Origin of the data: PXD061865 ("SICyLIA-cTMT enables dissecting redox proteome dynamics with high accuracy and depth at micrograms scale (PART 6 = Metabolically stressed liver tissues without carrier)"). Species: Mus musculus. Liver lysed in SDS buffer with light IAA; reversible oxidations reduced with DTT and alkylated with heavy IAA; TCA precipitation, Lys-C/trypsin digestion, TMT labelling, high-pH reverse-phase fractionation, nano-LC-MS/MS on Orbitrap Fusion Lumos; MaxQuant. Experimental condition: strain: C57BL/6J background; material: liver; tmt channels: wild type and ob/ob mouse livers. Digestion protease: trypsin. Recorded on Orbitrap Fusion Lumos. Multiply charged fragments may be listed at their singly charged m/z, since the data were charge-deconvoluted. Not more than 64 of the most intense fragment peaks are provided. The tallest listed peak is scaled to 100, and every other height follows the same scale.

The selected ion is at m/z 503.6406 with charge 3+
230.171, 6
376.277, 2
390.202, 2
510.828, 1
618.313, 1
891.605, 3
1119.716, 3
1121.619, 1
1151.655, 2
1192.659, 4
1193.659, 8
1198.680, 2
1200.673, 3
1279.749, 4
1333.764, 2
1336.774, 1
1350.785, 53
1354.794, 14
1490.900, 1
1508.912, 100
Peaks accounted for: 376.277 is y1; 891.605 is y4; 510.828 is y5++; 1119.716 is y6; 390.202 is b1; 618.313 is b3; 1508.912 is precursor; 230.171 is tag ion
Sequence: [TMT6plex]-C[Carbamidomethyl]VESAK[TMT6plex]K[TMT6plex]
Certainty: strong
Chemical formula: C57[13C]12H120N13[15N]3O18S
Theoretical neutral mass: 1507.9001 Da
Error: -0.1 ppm
Explained intensity: 55%
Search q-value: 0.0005
From protein: Glutathione S-transferase A3 (Gsta3, P30115)
Organism: Mus musculus
Precursor neutral mass: 1507.900 Da